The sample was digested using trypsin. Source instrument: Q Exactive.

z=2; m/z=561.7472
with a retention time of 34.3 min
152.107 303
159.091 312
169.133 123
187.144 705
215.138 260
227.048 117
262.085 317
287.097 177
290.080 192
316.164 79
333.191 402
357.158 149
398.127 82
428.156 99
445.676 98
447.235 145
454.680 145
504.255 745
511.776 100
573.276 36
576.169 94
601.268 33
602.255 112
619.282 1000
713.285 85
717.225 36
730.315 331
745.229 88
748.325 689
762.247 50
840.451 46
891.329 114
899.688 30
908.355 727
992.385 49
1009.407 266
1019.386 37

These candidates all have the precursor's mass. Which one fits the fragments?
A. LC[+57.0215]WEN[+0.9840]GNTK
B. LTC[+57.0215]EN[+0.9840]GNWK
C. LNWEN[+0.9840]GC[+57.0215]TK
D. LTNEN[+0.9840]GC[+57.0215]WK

Result: B, LTC[+57.0215]EN[+0.9840]GNWK. The b and y ions that match come to 1 for A, 9 for B, 1 for C and 5 for D.

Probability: 98%
Labelled peaks: 619.282 is y5, 504.255 is y4, 908.355 is y7, 187.144 is a2, 748.325 is y6, 333.191 is y2, 730.315 is y6-H2O, 262.085 is internal-TC[+57.0215], 159.091 is immonium W, 1009.407 is y8, 215.138 is b2, 290.080 is internal-C[+57.0215]E, 287.097 is internal-N[+0.9840]GN, 357.158 is b3-H2O, 447.235 is y3, 454.680 is y7++, 891.329 is y7-NH3, 602.255 is y5-NH3, 445.676 is y7-H2O++, 316.164 is y2-NH3, 992.385 is y8-NH3